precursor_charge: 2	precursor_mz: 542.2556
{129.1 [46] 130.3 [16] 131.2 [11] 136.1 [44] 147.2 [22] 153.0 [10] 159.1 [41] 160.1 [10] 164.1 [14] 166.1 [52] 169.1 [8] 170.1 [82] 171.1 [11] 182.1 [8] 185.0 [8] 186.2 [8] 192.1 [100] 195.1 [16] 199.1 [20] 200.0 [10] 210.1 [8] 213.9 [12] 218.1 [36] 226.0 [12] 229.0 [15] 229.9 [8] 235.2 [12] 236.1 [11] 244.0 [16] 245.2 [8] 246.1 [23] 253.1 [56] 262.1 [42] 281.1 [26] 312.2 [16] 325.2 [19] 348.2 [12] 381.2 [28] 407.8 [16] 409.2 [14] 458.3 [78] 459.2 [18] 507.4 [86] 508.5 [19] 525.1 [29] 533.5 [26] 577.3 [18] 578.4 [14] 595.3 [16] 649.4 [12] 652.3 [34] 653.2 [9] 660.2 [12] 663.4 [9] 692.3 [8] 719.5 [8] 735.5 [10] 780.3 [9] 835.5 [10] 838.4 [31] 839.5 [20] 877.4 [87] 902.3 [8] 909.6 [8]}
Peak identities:
mz,ion
147.2,y1 +K
262.1,y2 +D
458.3,y4 +PV
595.3,y5 +H
652.3,y6 +G
838.4,y7 +W
246.1,b2 +NM
129.1,y1-H2O
577.3,y5-H2O
229.0,b2-NH3
218.1,a2
533.5,precursor-H2O++
159.1,W immonium
459.2,y4 M+1
653.2,y6 M+1
839.5,y7 M+1
Ranking: {"NMWGHPVDK": "almost certain"}
Precursor mass error: -0.1 ppm; Matched intensity: 32%; Backbone bonds with an ion: 6 of 8; Source protein: Acetyl-/propionyl-coenzyme A carboxylase AccE5 (MSMEI_1768, I7F9I8); Location: 65-73; Neutral mass: 1082.497 Da; Residues whose order the peaks leave open: N1-M2, P6-V7

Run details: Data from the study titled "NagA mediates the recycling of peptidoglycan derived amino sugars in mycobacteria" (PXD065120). Derived from Mycolicibacterium smegmatis. The sample: material: whole cells; medium: Middlebrook 7H9; time: mid-exponential phase (OD600 0.8); genotype: nagA deletion mutant. Digestion protease: trypsin. MS instrument: Orbitrap Fusion. The fragment scans are low resolution (about ±0.5 m/z).